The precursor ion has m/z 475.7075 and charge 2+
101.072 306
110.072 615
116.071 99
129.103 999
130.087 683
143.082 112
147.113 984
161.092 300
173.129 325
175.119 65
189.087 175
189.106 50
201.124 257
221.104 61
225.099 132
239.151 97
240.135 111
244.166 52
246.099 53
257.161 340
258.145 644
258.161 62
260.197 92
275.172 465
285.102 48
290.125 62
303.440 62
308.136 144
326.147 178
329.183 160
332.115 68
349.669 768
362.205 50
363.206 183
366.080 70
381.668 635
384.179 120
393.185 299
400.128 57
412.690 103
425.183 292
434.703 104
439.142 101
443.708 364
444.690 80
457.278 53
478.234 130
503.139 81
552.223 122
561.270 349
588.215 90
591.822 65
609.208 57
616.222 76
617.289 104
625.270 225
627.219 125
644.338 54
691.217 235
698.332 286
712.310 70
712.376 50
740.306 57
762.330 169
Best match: TSHM[Oxidation]DCIK (prob. 99%)
Formula: C37H63N11O14S2
Precursor mass error: +0.7 ppm
Matched intensity: 64%
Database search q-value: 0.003
Neutral mass: 949.400 Da
Order not shown by the fragments: none
Fragment ions: 110.072 imm H | 129.103 y1-H2O | 130.087 y1-NH3 | 147.113 y1 | 161.092 a2 | 189.087 b2 | 260.197 y2 | 308.136 b3-H2O | 326.147 b3 | 349.669 y6-CH4SO++ | 363.206 y3 | 366.080 M[Oxidation]DC internal | 381.668 y6++ | 393.185 y7-CH4SO++ | 400.128 HM[Oxidation]D internal | 425.183 y7++ | 443.708 precursor-CH4SO++ | 478.234 y4 | 503.139 HM[Oxidation]DC internal | 561.270 y5-CH4SO | 588.215 b5 | 625.270 y5 | 627.219 b6-CH4SO | 691.217 b6 | 698.332 y6-CH4SO | 740.306 b7-CH4SO | 762.330 y6

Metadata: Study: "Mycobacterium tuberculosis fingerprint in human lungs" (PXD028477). The study covers Homo sapiens and Mycobacterium tuberculosis H37Rv. Conditions of this sample: material: exhaled breath condensate; extract: total protein, trypsin digest. Enzymatic digestion was performed using trypsin. These spectra were measured on Q Exactive HF-X.